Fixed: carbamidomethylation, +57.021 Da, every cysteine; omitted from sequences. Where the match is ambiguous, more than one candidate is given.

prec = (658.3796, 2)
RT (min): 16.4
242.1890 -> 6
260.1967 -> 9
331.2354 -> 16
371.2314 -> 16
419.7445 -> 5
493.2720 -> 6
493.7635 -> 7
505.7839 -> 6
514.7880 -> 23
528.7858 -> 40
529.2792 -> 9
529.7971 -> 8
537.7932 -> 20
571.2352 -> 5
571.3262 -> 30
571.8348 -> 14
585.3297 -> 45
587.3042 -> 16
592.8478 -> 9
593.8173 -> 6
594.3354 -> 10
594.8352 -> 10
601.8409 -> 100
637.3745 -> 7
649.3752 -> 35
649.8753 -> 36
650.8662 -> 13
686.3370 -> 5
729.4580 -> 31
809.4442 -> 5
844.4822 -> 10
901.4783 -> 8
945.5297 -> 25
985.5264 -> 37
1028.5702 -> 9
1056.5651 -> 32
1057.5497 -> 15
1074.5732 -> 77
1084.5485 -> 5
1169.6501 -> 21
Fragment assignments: 260.20 y2+, 331.24 y3+, 729.46 y6+, 844.48 y7+, 945.53 y8+, 1074.57 y9+, 537.79 y9++, 601.84 y10++, 242.19 b2+, 371.23 b3+, 587.30 b5+, 985.53 b8+, 493.27 b8++, 1056.57 b9+, 528.79 b9++, 1169.65 b10+, 585.33 b10++, 1057.55 y9-NH3+, 529.28 y9-NH3++, 419.74 b7-H2O++, 1028.57 a9+, 649.38 p-H2O++, 649.88 p-NH3++
Top hit: IKETDRLEALK
Assignment confidence: 99%
Mods: none
Chemical formula: C57H102N16O19
Mass error: -4.6 ppm
Share of listed intensity explained: 78%
Bond coverage: 8 of 10
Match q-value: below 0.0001
Observed mass: 1314.745 Da

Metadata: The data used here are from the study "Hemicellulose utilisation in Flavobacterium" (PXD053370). The sample derives from Flavobacterium sp. F52. Conditions of this sample: strain: DSM2064 (UW101); material: whole cells; medium: minimal A medium with xyloglucan. Proteins were cut into peptides with trypsin. Data were collected on Orbitrap Fusion.